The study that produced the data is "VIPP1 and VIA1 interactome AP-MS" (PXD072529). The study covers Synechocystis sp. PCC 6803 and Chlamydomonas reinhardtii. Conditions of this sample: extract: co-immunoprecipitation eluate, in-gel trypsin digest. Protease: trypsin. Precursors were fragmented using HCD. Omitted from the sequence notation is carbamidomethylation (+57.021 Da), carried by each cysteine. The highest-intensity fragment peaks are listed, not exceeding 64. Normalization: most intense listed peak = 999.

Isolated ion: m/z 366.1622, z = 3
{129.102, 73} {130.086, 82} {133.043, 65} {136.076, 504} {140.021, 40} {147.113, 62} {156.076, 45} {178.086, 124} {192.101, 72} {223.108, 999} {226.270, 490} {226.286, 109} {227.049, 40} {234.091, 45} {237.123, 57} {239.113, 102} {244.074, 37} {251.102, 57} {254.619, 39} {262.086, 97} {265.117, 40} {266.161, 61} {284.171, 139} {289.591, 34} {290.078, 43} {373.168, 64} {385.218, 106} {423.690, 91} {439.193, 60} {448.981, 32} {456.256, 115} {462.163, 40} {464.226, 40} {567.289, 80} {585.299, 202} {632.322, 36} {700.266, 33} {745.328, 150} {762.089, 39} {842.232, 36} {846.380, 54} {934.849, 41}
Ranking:
* SYTCEATHK: 0.99
Modifications: only the fixed ones | Calculated monoisotopic mass: 1095.4655 Da | Explained intensity: 73% | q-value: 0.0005 | Order not shown by the fragments: S1-Y2
Assigned peaks:
- y1-H2O, 129.102
- y1-NH3, 130.086
- imm C(cam), 133.043
- imm Y, 136.076
- y1, 147.113
- a2, 223.108
- TC-CO internal, 234.091
- YT-CO internal, 237.123
- TH internal, 239.113
- TC-H2O internal, 244.074
- b2, 251.102
- TC internal, 262.086
- YT internal, 265.117
- y2-H2O, 266.161
- y2, 284.171
- CE internal, 290.078
- y6 2+, 373.168
- y3, 385.218
- y7 2+, 423.690
- EATH internal, 439.193
- y4, 456.256
- TCEA internal, 462.163
- y5-H2O, 567.289
- y5, 585.299
- y6, 745.328
- y7, 846.380